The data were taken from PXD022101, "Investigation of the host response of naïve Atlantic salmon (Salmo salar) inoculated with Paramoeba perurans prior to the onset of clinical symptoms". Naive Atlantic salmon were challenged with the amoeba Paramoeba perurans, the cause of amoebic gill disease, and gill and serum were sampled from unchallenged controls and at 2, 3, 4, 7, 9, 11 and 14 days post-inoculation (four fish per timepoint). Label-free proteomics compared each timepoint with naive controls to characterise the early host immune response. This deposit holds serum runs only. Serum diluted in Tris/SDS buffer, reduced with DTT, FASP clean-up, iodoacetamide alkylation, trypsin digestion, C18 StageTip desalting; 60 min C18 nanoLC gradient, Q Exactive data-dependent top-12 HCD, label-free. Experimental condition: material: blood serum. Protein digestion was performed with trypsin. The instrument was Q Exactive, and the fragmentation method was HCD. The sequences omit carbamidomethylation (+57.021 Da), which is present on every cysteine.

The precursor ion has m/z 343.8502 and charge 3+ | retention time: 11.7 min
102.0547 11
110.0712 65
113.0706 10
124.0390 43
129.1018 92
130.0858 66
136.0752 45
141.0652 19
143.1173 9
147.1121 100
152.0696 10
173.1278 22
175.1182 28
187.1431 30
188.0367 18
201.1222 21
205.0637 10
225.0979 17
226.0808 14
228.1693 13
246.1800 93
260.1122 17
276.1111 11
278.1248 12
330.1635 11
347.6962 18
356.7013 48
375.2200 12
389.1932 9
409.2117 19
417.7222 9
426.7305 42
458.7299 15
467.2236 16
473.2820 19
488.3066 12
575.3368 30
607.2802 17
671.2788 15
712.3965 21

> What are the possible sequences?
- LGM[+15.9949]HSIEVK | confident

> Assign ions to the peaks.
102.0547 immonium E | 110.0712 immonium H | 129.1018 y1-18 | 130.0858 y1-17 | 143.1173 a2 | 147.1121 y1 | 173.1278 int(SI-28) | 201.1222 int(SI) | 205.0637 int(GM[+15.9949]) | 225.0979 int(HS) | 228.1693 y2-18 | 246.1800 y2 | 330.1635 int(SIE) | 347.6962 y6-18(2+) | 356.7013 y6(2+) | 375.2200 y3 | 426.7305 y8-64(2+) | 458.7299 y8(2+) | 467.2236 int(HSIE) | 488.3066 y4 | 575.3368 y5 | 712.3965 y6

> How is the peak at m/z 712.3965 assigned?
The peak at m/z 712.3965 is assigned to y6, which represents the last 6 residues (HSIEVK), charge 1+.